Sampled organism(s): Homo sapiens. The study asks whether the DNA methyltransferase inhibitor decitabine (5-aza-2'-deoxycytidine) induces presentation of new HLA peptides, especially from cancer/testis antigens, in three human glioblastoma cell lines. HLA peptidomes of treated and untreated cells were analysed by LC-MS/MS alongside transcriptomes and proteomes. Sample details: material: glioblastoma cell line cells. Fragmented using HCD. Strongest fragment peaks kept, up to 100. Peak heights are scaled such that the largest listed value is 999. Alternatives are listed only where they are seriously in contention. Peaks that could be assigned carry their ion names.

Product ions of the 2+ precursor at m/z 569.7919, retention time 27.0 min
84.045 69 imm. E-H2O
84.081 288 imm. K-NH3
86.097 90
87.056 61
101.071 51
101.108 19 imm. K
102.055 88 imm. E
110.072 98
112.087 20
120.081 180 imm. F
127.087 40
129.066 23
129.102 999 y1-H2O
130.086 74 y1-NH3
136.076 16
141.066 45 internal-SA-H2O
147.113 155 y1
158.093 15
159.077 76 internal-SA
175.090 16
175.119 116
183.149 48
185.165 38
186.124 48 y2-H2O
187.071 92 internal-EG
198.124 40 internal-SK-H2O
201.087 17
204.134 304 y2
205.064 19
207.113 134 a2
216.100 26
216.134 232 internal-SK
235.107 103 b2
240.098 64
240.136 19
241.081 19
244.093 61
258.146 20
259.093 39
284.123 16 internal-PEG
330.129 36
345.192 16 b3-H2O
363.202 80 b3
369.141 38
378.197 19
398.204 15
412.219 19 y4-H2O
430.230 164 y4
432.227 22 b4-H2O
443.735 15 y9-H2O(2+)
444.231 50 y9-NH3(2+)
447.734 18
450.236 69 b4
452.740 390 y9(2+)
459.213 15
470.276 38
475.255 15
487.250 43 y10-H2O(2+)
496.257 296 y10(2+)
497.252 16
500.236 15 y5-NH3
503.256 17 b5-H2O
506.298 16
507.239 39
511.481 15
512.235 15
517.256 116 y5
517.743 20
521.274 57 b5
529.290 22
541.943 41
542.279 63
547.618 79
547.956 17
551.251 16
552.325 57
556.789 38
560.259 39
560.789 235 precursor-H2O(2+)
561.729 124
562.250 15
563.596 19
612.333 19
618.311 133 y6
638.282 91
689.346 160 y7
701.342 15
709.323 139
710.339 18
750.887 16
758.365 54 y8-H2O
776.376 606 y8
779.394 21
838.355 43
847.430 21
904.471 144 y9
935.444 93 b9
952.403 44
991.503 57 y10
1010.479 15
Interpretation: FSKSATSPEGK, probability 0.99
Calculated monoisotopic mass: 1137.5666 Da
Source protein: Elongation factor 2 (EEF2, P13639)
Order taken from the database: P8-E9